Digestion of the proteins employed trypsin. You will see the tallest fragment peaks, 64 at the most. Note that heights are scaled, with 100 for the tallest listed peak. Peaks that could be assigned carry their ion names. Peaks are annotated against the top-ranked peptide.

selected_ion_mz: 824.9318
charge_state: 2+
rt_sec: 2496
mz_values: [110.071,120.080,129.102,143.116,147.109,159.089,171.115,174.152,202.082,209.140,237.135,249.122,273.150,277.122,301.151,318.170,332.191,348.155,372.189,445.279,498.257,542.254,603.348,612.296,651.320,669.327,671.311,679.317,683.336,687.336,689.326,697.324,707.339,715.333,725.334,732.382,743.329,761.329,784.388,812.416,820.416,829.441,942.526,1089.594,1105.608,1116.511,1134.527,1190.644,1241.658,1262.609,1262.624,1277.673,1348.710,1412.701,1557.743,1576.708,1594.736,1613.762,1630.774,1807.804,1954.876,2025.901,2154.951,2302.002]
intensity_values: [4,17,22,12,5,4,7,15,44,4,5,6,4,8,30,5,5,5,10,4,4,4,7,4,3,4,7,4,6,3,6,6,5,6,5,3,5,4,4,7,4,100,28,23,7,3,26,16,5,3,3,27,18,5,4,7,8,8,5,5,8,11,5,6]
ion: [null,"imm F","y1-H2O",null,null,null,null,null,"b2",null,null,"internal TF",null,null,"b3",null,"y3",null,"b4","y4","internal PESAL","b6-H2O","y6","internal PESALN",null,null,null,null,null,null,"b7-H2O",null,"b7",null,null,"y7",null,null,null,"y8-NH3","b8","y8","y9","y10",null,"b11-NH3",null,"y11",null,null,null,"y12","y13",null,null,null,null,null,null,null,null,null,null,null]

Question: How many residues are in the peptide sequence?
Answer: Length: 16 residues.

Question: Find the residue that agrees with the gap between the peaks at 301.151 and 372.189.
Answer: With a residue mass of 71.037, alanine (A) matches the gap of 71.038.

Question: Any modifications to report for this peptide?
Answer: No.

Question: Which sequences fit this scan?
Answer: SNVASTFIPESALNAK
Probability: 99%
Runners-up: nothing close

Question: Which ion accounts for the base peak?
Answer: What appears at m/z 829.441 is y8, namely the last 8 residues (PESALNAK), charge 1+.